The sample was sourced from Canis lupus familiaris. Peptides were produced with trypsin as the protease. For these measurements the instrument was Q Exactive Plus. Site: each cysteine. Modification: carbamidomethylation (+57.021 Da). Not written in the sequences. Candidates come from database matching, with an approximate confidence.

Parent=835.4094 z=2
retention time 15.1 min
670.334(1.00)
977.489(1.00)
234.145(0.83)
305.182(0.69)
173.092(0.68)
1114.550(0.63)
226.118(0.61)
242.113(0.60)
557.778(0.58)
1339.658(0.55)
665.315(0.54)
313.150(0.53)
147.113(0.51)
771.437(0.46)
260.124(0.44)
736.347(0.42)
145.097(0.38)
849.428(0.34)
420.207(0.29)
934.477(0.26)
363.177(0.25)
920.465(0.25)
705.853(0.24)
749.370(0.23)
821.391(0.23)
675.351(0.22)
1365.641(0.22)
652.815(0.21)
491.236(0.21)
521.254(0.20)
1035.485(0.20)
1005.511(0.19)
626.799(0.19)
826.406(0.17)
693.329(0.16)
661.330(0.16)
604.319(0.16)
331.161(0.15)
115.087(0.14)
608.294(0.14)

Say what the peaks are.
a2: 145.097
y1: 147.113
b2: 173.092
internal PQ: 226.118
y2: 234.145
b3-H2O: 242.113
b3: 260.124
y3: 305.182
b4-H2O: 313.150
b4: 331.161
internal PQH: 363.177
y4: 420.207
internal PQHGA: 491.236
y5: 521.254
y12^2: 557.778
internal PQHGAL: 604.319
y6: 608.294
y14-H2O^2: 661.330
y7: 665.315
y14^2: 670.334
b7: 693.329
y15^2: 705.853
y8: 736.347
y16^2: 749.370
b9: 821.391
precursor-H2O^2: 826.406
y9: 849.428
y10: 920.465
b10: 934.477
y11: 977.489
b11: 1005.511
y12: 1114.550
y14: 1339.658
b15: 1365.641

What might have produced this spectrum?
1. TASAPQHGALAGSTDASK (prob. 99%)